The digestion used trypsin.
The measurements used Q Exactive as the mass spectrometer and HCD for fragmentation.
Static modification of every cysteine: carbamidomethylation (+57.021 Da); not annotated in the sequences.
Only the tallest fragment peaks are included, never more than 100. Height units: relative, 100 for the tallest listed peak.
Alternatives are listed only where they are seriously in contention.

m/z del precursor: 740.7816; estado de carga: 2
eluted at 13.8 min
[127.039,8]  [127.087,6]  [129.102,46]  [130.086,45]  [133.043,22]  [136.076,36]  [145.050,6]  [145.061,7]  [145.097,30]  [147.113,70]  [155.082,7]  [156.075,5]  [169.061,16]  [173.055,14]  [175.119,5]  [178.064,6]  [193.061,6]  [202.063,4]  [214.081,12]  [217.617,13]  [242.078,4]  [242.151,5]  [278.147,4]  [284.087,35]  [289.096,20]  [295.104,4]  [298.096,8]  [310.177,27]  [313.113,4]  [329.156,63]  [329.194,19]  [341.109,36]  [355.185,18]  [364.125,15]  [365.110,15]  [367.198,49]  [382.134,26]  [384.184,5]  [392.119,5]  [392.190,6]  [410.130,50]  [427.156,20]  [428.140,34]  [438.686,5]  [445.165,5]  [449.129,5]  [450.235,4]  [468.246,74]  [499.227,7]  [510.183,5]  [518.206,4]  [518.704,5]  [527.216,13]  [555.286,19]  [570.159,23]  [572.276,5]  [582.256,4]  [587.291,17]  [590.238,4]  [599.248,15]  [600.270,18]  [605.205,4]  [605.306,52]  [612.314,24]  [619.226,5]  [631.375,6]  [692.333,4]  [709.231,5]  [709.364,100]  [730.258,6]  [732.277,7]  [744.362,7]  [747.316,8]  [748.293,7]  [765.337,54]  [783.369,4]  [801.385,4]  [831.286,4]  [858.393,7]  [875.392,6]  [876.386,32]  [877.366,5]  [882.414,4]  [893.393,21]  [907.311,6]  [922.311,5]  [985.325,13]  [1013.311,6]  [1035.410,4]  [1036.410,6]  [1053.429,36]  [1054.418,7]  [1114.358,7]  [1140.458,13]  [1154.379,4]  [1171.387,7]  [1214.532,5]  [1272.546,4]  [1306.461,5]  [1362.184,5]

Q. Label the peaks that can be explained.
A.
147.11,y(1) +K
310.18,y(2) +Y
367.20,y(3) +G
468.25,y(4) +T
605.31,y(5) +H
765.34,y(6) +C
893.39,y(7) +Q
1053.43,y(8) +C
527.22,y(8)^2+
1140.46,y(9) +S
599.25,y(10)^2+ +G
169.06,b(2) +(pyro)-QG
284.09,b(3) +D
341.11,b(4) +G
428.14,b(5) +S
1013.31,b(9)
1114.36,b(10) +T
1171.39,b(11) +G
129.10,y(1)-H2O
130.09,y(1)-NH3
450.24,y(4)-H2O
587.29,y(5)-H2O
747.32,y(6)-H2O
875.39,y(7)-H2O
438.69,y(7)-NH3^2+
1035.41,y(8)-H2O
1036.41,y(8)-NH3
518.21,y(8)-H2O^2+
518.70,y(8)-NH3^2+
590.24,y(10)-H2O^2+
410.13,b(5)-H2O
570.16,b(6)-H2O
313.11,a(4)
985.33,a(9)
732.28,parent-NH3^2+
145.06,int(GS)
173.06,int(GD)
289.10,int(CQ)
298.10,int(CH)
449.13,int(CQC)
133.04,imm(C(cam))
136.08,imm(Y)

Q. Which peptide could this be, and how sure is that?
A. (pyro)-QGDGSCQCHTGYK
ID confidence: very strong